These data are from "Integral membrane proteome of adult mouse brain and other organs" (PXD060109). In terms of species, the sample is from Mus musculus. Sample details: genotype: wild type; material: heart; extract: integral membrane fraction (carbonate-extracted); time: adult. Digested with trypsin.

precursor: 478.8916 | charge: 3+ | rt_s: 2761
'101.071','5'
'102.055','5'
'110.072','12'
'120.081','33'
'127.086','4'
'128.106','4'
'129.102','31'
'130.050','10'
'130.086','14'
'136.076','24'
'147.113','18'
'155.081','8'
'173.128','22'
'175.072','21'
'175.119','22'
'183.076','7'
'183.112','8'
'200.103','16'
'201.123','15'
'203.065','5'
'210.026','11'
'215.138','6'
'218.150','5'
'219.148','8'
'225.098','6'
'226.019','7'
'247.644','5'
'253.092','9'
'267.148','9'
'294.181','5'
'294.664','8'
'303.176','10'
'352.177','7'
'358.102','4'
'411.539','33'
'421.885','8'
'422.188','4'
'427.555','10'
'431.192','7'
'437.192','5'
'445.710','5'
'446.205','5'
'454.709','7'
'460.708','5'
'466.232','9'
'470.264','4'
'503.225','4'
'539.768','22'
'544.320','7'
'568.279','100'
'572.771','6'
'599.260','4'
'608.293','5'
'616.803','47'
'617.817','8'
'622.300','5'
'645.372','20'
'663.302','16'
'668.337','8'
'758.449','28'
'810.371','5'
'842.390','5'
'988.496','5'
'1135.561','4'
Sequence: DSPGFVEDREQR
Confidence in the match: high, 99%
PTMs: none | Chemical formula: C59H91N19O23 | Theoretical neutral mass: 1433.6535 Da | Error: -0.4 ppm | Matched intensity: 43% | Cleavages seen: 8 of 11 | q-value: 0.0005 | Source protein: Complex I assembly factor TIMMDC1, mitochondrial (Timmdc1, Q8BUY5) | Taxon: Mus musculus | Termini: one end was not made by the enzyme
Assignments:
101.071	immonium Q
102.055	immonium E
120.081	immonium F
175.072	a2
175.119	y1
203.065	b2
294.664	y4 2+
303.176	y2
352.177	y5 2+
411.539	y10 3+
466.232	y7 2+
539.768	y8 2+
568.279	y9 2+
608.293	y10-NH3 2+
616.803	y10 2+
1135.561	y9